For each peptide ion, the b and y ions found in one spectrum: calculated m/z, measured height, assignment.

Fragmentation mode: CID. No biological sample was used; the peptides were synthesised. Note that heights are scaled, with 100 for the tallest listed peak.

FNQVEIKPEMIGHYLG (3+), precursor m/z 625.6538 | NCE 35
	189.123 <2> y2
	245.126 <6> y4²⁺
	262.119 <11> b2
	330.179 <2> y6²⁺
	352.187 <3> y3
	390.177 <12> b3
	395.699 <2> y7²⁺
	430.237 <3> b7²⁺
	460.221 <3> y8²⁺
	478.764 <3> b8²⁺
	489.246 <12> y4
	508.747 <21> y9²⁺
	543.285 <5> b9²⁺
	546.267 <13> y5
	572.795 <40> y10²⁺
	618.288 <2> b5
	629.337 <3> y11²⁺
	659.351 <6> y6
	665.347 <6> b11²⁺
	693.858 <77> y12²⁺
	731.372 <10> b6
	743.392 <100> y13²⁺
	762.387 <12> b13²⁺
	790.392 <6> y7
	807.421 <75> y14²⁺
	843.919 <18> b14²⁺
	859.467 <3> b7
	864.443 <15> y15²⁺
	900.461 <5> b15²⁺
	919.434 <2> y8
	1016.487 <12> y9

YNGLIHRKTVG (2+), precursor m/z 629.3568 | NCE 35
	276.155 <3> y3
	278.114 <10> b2
	335.135 <13> b3
	349.685 <2> b6²⁺
	404.250 <8> y4
	405.751 <8> y7²⁺
	448.219 <8> b4
	462.293 <3> y8²⁺
	490.804 <41> y9²⁺
	491.783 <27> b8²⁺
	542.307 <52> b9²⁺
	547.825 <21> y10²⁺
	560.352 <32> y5
	561.303 <14> b5
	591.841 <100> b10²⁺
	697.410 <57> y6
	698.362 <27> b6
	810.494 <24> y7
	854.463 <6> b7
	923.578 <3> y8
	980.600 <13> y9
	982.558 <10> b8

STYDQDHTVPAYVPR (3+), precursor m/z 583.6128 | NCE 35
	189.087 <2> b2
	272.172 <2> y2
	352.150 <100> b3
	371.240 <3> y3
	474.688 <2> b8²⁺
	524.223 <21> b9²⁺
	534.303 <14> y4
	572.749 <3> b10²⁺
	577.801 <4> y10²⁺
	605.341 <7> y5
	608.267 <3> b11²⁺
	641.831 <3> y11²⁺
	689.799 <2> b12²⁺
	699.344 <10> y12²⁺
	702.393 <52> y6
	739.333 <1> b13²⁺
	780.876 <62> y13²⁺
	831.400 <1> y14²⁺
	948.369 <1> b8
	1047.438 <28> b9

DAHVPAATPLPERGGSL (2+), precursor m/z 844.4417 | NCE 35
	324.130 <22> b3
	423.199 <24> b4
	591.289 <1> b6
	633.346 <2> y13²⁺
	662.326 <3> b7
	682.880 <2> y14²⁺
	715.373 <6> y7
	735.378 <1> b15²⁺
	751.410 <8> y15²⁺
	763.373 <4> b8
	778.894 <5> b16²⁺
	786.928 <11> y16²⁺
	925.510 <13> y9
	973.510 <3> b10
	1026.558 <7> y10
	1097.595 <3> y11
	1168.632 <2> y12
	1265.685 <100> y13
	1364.753 <5> y14

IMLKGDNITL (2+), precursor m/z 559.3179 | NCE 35
	233.150 <35> y2
	245.132 <13> b2
	346.234 <2> y3
	358.216 <7> b3
	437.256 <5> y8²⁺
	443.247 <11> b8²⁺
	460.277 <2> y4
	486.311 <8> b4
	493.771 <100> b9²⁺
	502.776 <3> y9²⁺
	632.325 <3> y6
	658.359 <5> b6
	760.420 <6> y7
	772.402 <8> b7
	873.504 <43> y8
	885.486 <77> b8
	986.534 <12> b9
	1004.544 <2> y9

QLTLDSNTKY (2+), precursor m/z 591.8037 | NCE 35
	182.081 <20> y1
	242.150 <13> b2
	310.176 <13> y2
	411.224 <27> y3
	471.232 <20> y8²⁺
	501.267 <53> b9²⁺
	525.267 <13> y4
	527.774 <7> y9²⁺
	571.309 <13> b5
	612.299 <60> y5
	727.326 <100> y6
	840.410 <33> y7
	873.431 <20> b8
	941.457 <73> y8
	1001.526 <20> b9

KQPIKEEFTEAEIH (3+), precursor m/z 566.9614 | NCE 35
	257.161 <4> b2
	269.161 <8> y2
	350.169 <2> y6²⁺
	398.203 <2> y3
	427.243 <2> b7²⁺
	467.298 <4> b4
	469.241 <9> y4
	488.225 <1> y8²⁺
	500.777 <2> b8²⁺
	551.301 <13> b9²⁺
	552.746 <4> y9²⁺
	595.393 <2> b5
	598.283 <7> y5
	615.822 <3> b10²⁺
	616.793 <9> y10²⁺
	651.340 <5> b11²⁺
	673.335 <3> y11²⁺
	699.331 <8> y6
	715.862 <25> b12²⁺
	721.862 <100> y12²⁺
	724.435 <63> b6
	772.404 <18> b13²⁺
	785.891 <27> y13²⁺
	846.399 <7> y7
	853.478 <2> b7
	975.442 <5> y8
	1104.484 <2> y9

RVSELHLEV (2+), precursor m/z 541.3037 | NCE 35
	360.213 <3> y3
	361.701 <55> b6²⁺
	418.243 <31> b7²⁺
	472.251 <9> b4
	482.764 <100> b8²⁺
	497.272 <4> y4
	585.336 <15> b5
	610.356 <4> y5
	722.394 <22> b6
	835.478 <9> b7